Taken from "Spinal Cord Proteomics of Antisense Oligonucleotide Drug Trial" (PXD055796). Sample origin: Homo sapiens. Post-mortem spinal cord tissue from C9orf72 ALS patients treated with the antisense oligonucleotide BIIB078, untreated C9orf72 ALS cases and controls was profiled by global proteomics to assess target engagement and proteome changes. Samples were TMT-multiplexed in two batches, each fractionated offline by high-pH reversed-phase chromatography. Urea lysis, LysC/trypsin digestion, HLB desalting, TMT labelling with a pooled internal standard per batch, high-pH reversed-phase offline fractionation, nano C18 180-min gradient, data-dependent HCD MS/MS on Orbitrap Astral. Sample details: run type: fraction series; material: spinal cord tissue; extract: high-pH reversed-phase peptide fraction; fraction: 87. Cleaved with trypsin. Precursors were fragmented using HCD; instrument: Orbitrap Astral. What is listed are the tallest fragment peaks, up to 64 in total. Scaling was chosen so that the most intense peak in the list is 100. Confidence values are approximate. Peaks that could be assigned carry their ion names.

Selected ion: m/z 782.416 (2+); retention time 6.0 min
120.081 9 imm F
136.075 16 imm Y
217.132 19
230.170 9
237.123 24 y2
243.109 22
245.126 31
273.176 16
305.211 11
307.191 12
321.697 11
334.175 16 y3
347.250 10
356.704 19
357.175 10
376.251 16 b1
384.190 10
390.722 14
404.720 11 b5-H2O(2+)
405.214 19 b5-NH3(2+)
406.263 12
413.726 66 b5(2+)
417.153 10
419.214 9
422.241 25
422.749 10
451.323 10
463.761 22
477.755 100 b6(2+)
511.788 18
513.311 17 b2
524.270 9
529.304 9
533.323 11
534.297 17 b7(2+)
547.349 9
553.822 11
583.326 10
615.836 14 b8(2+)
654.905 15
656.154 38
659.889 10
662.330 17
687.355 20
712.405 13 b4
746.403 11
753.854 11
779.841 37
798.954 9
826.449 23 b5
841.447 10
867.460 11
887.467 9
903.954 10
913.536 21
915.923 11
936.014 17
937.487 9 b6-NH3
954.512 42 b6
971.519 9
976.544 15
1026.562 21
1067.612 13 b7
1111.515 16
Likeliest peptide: [TMTpro]-AHQANQLYPFA
How sure: 99%
Mods: a TMTpro tag on the N-terminus | Formula: C66[13C]7H107N17[15N]2O19 | Share of listed intensity explained: 38% | Bonds covered: 8 of 10 | Termini: one end was not made by the enzyme | Order not fixed by the main ion series: Q3-A4, F10-A11